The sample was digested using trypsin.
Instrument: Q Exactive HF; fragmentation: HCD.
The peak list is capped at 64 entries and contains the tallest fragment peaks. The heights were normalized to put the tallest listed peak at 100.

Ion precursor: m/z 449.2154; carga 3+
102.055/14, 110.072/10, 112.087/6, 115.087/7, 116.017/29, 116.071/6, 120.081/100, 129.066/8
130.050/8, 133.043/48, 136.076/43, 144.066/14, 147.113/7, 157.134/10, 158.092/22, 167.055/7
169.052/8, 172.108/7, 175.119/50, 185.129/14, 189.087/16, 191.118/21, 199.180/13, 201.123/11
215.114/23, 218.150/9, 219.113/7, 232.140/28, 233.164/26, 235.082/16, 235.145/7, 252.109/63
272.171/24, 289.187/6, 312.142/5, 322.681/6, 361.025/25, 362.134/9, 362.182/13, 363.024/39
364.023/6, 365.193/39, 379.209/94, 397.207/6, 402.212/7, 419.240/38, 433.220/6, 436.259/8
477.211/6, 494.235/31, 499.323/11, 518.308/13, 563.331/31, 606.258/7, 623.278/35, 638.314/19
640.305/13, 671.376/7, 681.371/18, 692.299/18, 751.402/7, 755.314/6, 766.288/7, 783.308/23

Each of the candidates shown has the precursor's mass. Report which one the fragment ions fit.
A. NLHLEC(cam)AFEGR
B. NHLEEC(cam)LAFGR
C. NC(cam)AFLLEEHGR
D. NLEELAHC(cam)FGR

B

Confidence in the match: confident
Identified fragments:
  102.055 imm(E)
  110.072 imm(H)
  112.087 imm(R-NH3)
  120.081 imm(F)
  133.043 imm(C(cam))
  157.134 int LA-CO
  158.092 y1-NH3
  175.119 y1
  185.129 int LA
  191.118 int AF-CO
  215.114 y2-NH3
  219.113 int AF
  232.140 y2
  235.082 b2-NH3
  252.109 b2
  312.142 b5^2
  362.182 y6^2
  365.193 b3
  379.209 y3
  433.220 y4-NH3
  477.211 b4-NH3
  494.235 b4
  563.331 y5
  606.258 b5-NH3
  623.278 b5
  755.314 a6
  766.288 b6-NH3
  783.308 b6